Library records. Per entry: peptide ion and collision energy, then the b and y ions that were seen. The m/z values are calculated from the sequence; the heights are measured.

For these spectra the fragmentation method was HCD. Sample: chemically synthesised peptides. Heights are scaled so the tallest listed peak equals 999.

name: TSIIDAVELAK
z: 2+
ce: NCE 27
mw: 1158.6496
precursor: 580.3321
msms:
  - {mz: 147.1128, intensity: 30, ion: "y1"}
  - {mz: 189.0870, intensity: 290, ion: "b2"}
  - {mz: 218.1499, intensity: 40, ion: "y2"}
  - {mz: 302.1711, intensity: 280, ion: "b3"}
  - {mz: 331.2340, intensity: 60, ion: "y3"}
  - {mz: 415.2551, intensity: 60, ion: "b4"}
  - {mz: 429.7502, intensity: 30, ion: "y8^2"}
  - {mz: 460.2766, intensity: 80, ion: "y4"}
  - {mz: 486.2922, intensity: 80, ion: "y9^2"}
  - {mz: 530.2820, intensity: 20, ion: "b5"}
  - {mz: 559.3450, intensity: 80, ion: "y5"}
  - {mz: 630.3821, intensity: 180, ion: "y6"}
  - {mz: 745.4091, intensity: 909, ion: "y7"}
  - {mz: 858.4931, intensity: 999, ion: "y8"}
  - {mz: 971.5771, intensity: 320, ion: "y9"}
  - {mz: 1058.6093, intensity: 50, ion: "y10"}

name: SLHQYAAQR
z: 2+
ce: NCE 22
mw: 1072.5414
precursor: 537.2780
msms:
  - {mz: 338.1823, intensity: 222, ion: "b3"}
  - {mz: 437.2199, intensity: 999, ion: "y7^2"}
  - {mz: 608.3151, intensity: 111, ion: "y5"}
  - {mz: 736.3737, intensity: 222, ion: "y6"}

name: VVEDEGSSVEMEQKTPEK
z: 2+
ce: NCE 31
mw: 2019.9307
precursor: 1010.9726
msms:
  - {mz: 147.1128, intensity: 230, ion: "y1"}
  - {mz: 199.1441, intensity: 649, ion: "b2"}
  - {mz: 373.2082, intensity: 999, ion: "y3"}
  - {mz: 443.2137, intensity: 240, ion: "b4"}
  - {mz: 474.2558, intensity: 430, ion: "y4"}
  - {mz: 602.3508, intensity: 320, ion: "y5"}
  - {mz: 859.4520, intensity: 230, ion: "y7"}
  - {mz: 911.9042, intensity: 450, ion: "y16^2"}
  - {mz: 961.4384, intensity: 240, ion: "y17^2"}
  - {mz: 990.4924, intensity: 460, ion: "y8"}
  - {mz: 1119.5350, intensity: 559, ion: "y9"}
  - {mz: 1218.6035, intensity: 300, ion: "y10"}
  - {mz: 1305.6355, intensity: 290, ion: "y11"}
  - {mz: 1392.6675, intensity: 250, ion: "y12"}
  - {mz: 1449.6890, intensity: 420, ion: "y13"}
  - {mz: 1693.7585, intensity: 280, ion: "y15"}